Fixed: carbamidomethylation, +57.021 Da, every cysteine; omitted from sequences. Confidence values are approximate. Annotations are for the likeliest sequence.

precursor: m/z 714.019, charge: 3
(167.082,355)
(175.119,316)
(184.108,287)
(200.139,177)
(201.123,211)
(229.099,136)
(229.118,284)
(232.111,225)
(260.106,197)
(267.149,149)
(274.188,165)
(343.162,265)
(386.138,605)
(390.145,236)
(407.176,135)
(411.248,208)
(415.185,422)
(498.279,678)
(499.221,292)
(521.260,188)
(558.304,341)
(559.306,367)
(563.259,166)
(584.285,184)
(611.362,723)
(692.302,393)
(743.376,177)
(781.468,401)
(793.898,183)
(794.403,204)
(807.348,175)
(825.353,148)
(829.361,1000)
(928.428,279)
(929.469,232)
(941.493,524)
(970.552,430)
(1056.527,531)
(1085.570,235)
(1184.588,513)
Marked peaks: y1+ +R = 175.119; y2+ +V = 274.188; y3+ +H = 411.248; y4+ +S = 498.279; y5+ +I = 611.362; y7+ +GI = 781.468; y8+ +C = 941.493; y9+ +D = 1056.527; y10+ +Q = 1184.588; y13++ +STI = 743.376; y14++ +T = 793.898; b2+ +QM = 260.106; b3+ +F = 407.176; y10-NH3++ = 584.285; b3-NH3+ = 390.145; b7-H2O+ = 825.353; a2+ = 232.111; int(IS) = 201.123; y14++ iso1 = 794.403
Leading candidate: QMFFTSTIQDCGIISHVR
Reliability: high, 99%
Theoretical neutral mass: 2139.0241 Da | Intensity explained: 47% | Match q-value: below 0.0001 | Species: Nematostella vectensis | Neutral mass: 2139.035 Da | Order not fixed by the main ion series: Q1-M2, S6-I8, G12-I13

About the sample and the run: The origin of the sample is Nematostella vectensis. Digestion: trypsin. Spectra were recorded on Q Exactive using HCD fragmentation.